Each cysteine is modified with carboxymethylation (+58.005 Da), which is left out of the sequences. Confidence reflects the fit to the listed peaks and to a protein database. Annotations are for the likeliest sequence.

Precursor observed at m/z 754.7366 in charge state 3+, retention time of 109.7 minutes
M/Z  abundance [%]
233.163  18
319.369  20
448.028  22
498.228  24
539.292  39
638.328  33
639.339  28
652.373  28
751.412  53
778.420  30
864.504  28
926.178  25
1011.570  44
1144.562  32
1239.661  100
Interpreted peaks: [(539.29, "b5"), (638.33, "y5"), (652.37, "b6"), (751.41, "y6"), (778.42, "b8-H2O"), (864.50, "y7"), (1011.57, "y8"), (1239.66, "y10")]
Ranking:
  NPDVLLGSVQPMFLLTNTFR - 90%
Mods: none | Formula: C103H164N26O29S | Calculated monoisotopic mass: 2261.1878 Da | Precursor mass error: +0.1 ppm | Bonds covered: 7 of 19 | Observed mass: 2261.188 Da | Stretches of unproven order: N1-L5, G7-Q10, P11-M12, T16-R20

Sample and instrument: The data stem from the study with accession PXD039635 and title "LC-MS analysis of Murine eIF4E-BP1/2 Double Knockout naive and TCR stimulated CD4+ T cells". Sample organism: Mus musculus. Experimental condition: material: CD4+ T cells. Proteolysis was carried out with trypsin. For these measurements the instrument was Orbitrap Fusion.